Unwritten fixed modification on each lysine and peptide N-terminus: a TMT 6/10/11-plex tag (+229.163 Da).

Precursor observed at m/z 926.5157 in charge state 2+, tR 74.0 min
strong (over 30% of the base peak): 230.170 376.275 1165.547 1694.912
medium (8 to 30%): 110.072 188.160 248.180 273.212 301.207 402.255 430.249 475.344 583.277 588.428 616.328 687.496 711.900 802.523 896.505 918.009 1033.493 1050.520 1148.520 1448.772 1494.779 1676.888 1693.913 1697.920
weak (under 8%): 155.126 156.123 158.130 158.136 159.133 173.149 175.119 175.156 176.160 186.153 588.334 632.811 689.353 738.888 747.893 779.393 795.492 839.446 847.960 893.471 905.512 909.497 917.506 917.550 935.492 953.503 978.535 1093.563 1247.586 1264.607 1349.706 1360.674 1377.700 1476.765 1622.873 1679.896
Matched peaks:
376.275 y(1) +K
475.344 y(2) +V
588.428 y(3) +L
687.496 y(4) +V
802.523 y(5) +D
917.550 y(6) +D
711.900 y(9)++ +WYR
301.207 b(1) +A
430.249 b(2) +E
616.328 b(3) +W
779.393 b(4) +Y
935.492 b(5) +R
1050.520 b(6) +D
1165.547 b(7) +D
583.277 b(7)++
1264.607 b(8) +V
632.811 b(8)++
1377.700 b(9) +L
689.353 b(9)++
1476.765 b(10) +V
738.888 b(10)++
1033.493 b(6)-NH3
1148.520 b(7)-NH3
1247.586 b(8)-NH3
1360.674 b(9)-NH3
273.212 a(1)
402.255 a(2)
588.334 a(3)
1349.706 a(9)
1448.772 a(10)
918.009 precursor-NH3++
230.170 intact tag
Putative IDs:
1. AEWYRDDVLVK, probability 99%
Calculated monoisotopic mass: 1851.0296 Da; Error: -6.9 ppm; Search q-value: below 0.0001; Source protein: Myomesin 2 (MYOM2, F7AS17); Location: 314-324

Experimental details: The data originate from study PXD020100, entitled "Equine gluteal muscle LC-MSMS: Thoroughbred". The biological material was derived from Equus caballus. The study asks which muscle proteins and pathways underlie susceptibility to recurrent exertional rhabdomyolysis in Thoroughbred racehorses. Gluteus medius biopsies from race-trained mares taken after exercise were compared between healthy controls and RER-susceptible horses (between episodes) by TMT-labelled quantitative proteomics; dantrolene-treated susceptible horses were studied by RNA-seq. The single deposited run is a merged TMT11 multiplex containing all samples. Protease for the digest: trypsin. The instrument used was Q Exactive HF.